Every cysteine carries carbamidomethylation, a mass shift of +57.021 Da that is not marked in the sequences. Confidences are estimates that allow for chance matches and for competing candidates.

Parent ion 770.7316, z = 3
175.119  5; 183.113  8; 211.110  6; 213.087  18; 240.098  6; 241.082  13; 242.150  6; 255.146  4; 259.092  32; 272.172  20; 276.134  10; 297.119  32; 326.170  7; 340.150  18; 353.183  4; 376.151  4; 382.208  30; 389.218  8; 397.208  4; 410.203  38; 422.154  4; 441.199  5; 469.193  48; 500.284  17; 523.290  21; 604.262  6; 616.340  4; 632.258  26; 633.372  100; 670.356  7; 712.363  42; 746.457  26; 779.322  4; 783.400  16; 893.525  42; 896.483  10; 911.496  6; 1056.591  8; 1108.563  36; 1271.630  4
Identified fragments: 175.119 y1, 240.098 b2, 255.146 y2-NH3, 272.172 y2, 297.119 b3, 326.170 internal PDI, 376.151 internal YPD, 382.208 a4, 389.218 internal LFQ, 397.208 internal PDIA, 410.203 b4, 441.199 internal PDVE, 500.284 y4, 523.290 b5, 670.356 b6, 712.363 y6, 783.400 y7, 896.483 y8, 911.496 b8, 1108.563 y10, 1271.630 y11
Interpretation: [-17.0265]-QQGLLFQLQYPDIAPDVEPR (high, 99%)
PTMs: cyclisation to pyroglutamate on the N-terminus | Elemental formula: C106H160N26O32 | Matched intensity: 46% | Cleavages seen: 14 of 19 | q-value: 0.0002 | Order not fixed by the main ion series: Q1-Q2, Q7-L8, P11-D12, P15-D16, V17-E18

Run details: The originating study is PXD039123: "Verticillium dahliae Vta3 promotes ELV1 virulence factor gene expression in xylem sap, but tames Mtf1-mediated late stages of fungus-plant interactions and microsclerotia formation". The origin of the sample is Verticillium dahliae JR2. The sample: strain: JR2; material: mycelium; medium: potato dextrose medium; time: 5 days growth; extract: GFP-Trap pull-down eluate. The protease here was trypsin. Note that the instrument was Q Exactive HF. Processing: isotope clusters collapsed and converted to charge 1; other peaks left as measured.